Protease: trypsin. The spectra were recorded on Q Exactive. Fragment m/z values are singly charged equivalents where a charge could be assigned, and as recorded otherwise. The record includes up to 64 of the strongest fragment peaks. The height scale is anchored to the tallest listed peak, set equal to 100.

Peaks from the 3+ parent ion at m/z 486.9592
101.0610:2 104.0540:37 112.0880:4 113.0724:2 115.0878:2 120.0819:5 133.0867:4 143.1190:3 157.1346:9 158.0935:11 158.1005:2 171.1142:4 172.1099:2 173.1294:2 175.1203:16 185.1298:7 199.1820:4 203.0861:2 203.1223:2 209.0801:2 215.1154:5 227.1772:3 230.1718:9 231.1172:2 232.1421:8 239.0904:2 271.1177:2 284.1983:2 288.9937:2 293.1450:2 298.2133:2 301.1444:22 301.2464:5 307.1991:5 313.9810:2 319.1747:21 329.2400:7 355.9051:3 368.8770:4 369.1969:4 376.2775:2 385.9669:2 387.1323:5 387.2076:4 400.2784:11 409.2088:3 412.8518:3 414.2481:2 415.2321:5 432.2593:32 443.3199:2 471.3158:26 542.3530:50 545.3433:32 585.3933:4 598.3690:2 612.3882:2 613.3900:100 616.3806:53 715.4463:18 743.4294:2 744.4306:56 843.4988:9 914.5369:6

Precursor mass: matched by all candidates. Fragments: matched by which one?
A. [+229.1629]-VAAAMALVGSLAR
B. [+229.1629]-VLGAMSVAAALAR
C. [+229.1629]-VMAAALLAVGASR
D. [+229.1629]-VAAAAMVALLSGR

[+229.1629]-VAAAAMVALLSGR, listed as D. Matched b and y fragment ions: 7 for A, 2 for B, 2 for C and 15 for D.

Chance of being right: 99%
Ions assigned: 175.1203 is y(1); 232.1421 is y(2); 319.1747 is y(3); 432.2593 is y(4); 545.3433 is y(5); 616.3806 is y(6); 715.4463 is y(7); 329.2400 is b(1); 400.2784 is b(2); 471.3158 is b(3); 542.3530 is b(4); 613.3900 is b(5); 744.4306 is b(6); 843.4988 is b(7); 914.5369 is b(8); 158.0935 is y(1)-NH3; 215.1154 is y(2)-NH3; 414.2481 is y(4)-H2O; 415.2321 is y(4)-NH3; 598.3690 is y(6)-H2O; 301.2464 is a(1); 443.3199 is a(3); 585.3933 is a(5); 143.1190 is int VA-CO; 157.1346 is int AL-CO; 171.1142 is int VA; 185.1298 is int AL; 199.1820 is int LL-CO; 203.0861 is int AM; 203.1223 is int MV-CO; 227.1772 is int LL; 231.1172 is int MV; 284.1983 is int VAL; 298.2133 is int ALL; 104.0540 is imm. M; 112.0880 is imm. R-NH3; 230.1718 is cleaved tag